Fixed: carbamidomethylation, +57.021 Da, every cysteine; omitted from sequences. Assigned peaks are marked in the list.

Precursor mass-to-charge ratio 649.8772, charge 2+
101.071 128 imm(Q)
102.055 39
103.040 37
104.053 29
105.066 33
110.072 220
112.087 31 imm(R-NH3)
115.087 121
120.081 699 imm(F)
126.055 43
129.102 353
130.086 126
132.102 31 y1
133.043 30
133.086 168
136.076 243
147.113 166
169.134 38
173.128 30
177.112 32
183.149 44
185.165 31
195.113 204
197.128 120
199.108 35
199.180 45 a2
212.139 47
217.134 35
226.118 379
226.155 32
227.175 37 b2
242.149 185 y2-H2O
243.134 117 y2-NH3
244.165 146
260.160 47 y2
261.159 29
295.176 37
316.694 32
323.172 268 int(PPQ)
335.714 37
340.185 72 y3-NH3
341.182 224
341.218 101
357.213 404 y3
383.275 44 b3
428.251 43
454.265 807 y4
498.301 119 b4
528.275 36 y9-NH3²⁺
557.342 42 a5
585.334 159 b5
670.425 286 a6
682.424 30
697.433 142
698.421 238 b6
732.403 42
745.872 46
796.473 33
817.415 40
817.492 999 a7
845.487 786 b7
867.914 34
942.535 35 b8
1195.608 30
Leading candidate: ILRDSIFPPQI
Match probability: 99%
Mods: none | Molecular formula: C61H99N15O16 | Calculated mass: 1297.7394 Da | Error: +0.3 ppm | Cleavages seen: 9 of 10 | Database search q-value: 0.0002

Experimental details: Source species: Mus musculus. Recorded for this sample: fraction: SAX fraction pH 11. Digestion: trypsin. Fragmentation technique: HCD.